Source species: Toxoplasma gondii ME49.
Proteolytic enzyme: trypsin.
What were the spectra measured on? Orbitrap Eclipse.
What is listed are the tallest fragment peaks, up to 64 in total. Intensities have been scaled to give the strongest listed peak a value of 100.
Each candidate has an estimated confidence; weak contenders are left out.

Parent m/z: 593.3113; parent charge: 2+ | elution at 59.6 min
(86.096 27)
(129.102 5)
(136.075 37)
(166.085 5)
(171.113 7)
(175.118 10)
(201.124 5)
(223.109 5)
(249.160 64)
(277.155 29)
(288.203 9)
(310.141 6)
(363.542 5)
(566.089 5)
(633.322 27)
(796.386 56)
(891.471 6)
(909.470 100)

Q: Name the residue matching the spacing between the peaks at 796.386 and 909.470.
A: gap=113.084; residue=leucine or isoleucine (L/I); residue mass=113.084

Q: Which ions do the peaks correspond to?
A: {"909.470": "y7+", "249.160": "a2+", "796.386": "y6+", "136.075": "immonium Y", "277.155": "b2+", "86.096": "immonium L/I", "633.322": "y5+", "175.118": "y1+", "288.203": "y2+"}

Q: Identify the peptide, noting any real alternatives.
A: YIIYSEELR (confidence 0.99)

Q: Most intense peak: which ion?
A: The peak at m/z 909.470 is assigned to y7+, which represents the last 7 residues (IYSEELR), charge 1+.